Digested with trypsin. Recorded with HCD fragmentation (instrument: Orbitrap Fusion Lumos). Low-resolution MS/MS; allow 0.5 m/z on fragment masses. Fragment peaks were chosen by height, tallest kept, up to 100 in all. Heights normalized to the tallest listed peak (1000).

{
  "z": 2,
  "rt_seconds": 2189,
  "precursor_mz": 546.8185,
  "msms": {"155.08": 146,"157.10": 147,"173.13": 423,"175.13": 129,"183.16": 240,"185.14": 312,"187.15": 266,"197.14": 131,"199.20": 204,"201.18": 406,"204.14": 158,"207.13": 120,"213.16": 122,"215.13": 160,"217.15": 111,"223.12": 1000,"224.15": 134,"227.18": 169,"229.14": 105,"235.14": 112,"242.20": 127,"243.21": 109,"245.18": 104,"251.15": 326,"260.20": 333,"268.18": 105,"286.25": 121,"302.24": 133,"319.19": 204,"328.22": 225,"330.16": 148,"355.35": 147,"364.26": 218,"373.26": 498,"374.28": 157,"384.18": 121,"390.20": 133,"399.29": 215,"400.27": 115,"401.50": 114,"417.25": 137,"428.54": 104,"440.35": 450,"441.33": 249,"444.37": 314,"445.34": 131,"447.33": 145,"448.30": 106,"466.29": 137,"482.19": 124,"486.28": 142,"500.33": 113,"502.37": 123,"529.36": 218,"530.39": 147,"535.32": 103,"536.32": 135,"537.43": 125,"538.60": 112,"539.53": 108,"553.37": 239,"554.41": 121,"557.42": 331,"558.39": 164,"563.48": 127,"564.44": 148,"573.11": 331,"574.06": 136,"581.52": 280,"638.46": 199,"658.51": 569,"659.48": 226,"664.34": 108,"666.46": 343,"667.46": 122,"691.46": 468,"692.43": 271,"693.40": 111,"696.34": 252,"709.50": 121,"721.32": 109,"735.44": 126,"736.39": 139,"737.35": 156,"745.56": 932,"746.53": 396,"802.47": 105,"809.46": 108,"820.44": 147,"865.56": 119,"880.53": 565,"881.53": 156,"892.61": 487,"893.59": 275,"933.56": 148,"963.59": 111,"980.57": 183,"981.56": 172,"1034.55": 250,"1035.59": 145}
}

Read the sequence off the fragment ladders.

The uncharged mass of the precursor at m/z 546.8185 (2+) is 1091.622 Da.

The y series is read from the C-terminus and starts from water plus a proton (19.018):
y2 260.20: +241.18 = tentatively K/Q + L/I, order unknown
y4 444.37: +184.17 = tentatively A + L/I, or P + S, order unknown
y5 557.42: +113.05 = L/I
y6 658.51: +101.09 = T
y7 745.56: +87.05 = S
y8 892.61: +147.05 = F
y9 963.59: +70.98 = A
Intact peptide (MH+) less the final y ion: 129.04 = E

Beginning at a proton (1.007), read the b ions from the N-terminus:
b2 201.18: +200.17 = tentatively A + E, or C + P, or L/I + S, or T + V, order unknown
b(n) 536.32: +335.14 = an open gap

What the steps support is EAFSTL[184.17][241.18]; they leave the rest open. Mass does not tell L from I, so L stands for either.

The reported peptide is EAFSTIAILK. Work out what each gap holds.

AI accounts for the 184.17 gap (calc. 184.121).
LK accounts for the 241.18 gap (calc. 241.179).
Its calculated mass is 1091.623 Da, and the precursor gives 1091.622.

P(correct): 0.99
Peaks accounted for:
260.20,y2
444.37,y4
557.42,y5
658.51,y6
745.56,y7
892.61,y8
963.59,y9
201.18,b2
536.32,b5
242.20,y2-H2O
355.35,y3-H2O
183.16,b2-H2O
330.16,b3-H2O
417.25,b4-H2O
173.13,a2
373.26,y3 or y7++
445.34,y4 isotope
558.39,y5 isotope
659.48,y6 isotope
746.53,y7 isotope
893.59,y8 isotope